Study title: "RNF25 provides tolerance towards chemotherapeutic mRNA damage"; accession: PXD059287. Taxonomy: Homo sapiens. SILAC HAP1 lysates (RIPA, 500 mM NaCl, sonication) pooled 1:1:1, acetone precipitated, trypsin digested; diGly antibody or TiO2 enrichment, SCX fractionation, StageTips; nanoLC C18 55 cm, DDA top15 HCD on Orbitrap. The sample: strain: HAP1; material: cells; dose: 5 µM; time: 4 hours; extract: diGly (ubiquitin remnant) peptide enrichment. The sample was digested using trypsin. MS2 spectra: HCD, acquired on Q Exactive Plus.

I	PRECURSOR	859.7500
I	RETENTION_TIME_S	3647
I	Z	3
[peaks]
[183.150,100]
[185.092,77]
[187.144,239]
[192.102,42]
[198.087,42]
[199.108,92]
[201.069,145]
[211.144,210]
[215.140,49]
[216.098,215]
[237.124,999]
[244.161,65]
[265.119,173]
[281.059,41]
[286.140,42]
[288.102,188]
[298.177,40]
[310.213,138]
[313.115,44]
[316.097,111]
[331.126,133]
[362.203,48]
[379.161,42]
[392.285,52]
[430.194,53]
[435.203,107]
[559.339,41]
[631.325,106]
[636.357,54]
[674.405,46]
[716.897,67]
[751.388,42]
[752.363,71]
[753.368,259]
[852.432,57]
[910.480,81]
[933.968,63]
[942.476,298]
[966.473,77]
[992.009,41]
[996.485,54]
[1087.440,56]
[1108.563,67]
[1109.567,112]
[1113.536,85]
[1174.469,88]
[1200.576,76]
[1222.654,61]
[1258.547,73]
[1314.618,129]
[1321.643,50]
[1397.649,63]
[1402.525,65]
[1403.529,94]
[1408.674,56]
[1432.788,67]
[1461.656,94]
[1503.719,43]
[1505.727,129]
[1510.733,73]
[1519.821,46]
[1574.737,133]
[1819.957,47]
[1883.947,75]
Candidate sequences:
1) TYNTDVPLVLM(ox)NSFNTDEDTK(+8)K(+8) | high, 99%
Modifications: oxidation on M11, a heavy SILAC label on K21 and a heavy SILAC label on K22; Elemental formula: C98[13C]12H173N23[15N]4O41S; Mass error: -0.2 ppm; Taxon: Homo sapiens
Peak assignments: [(237.124, "a2"), (265.119, "b2"), (310.213, "internal-VPL"), (313.115, "internal-NTD-18"), (331.126, "internal-NTD"), (379.161, "b3"), (392.285, "y3"), (430.194, "internal-NTDV"), (636.357, "y5"), (751.388, "y6"), (852.432, "y7"), (910.480, "y16-64^2"), (933.968, "y16-17^2"), (942.476, "y16^2"), (966.473, "y8"), (992.009, "y17^2"), (1113.536, "y9"), (1200.576, "y10"), (1314.618, "y11"), (1397.649, "y12-64"), (1461.656, "y12"), (1510.733, "y13-64"), (1574.737, "y13"), (1883.947, "y16")]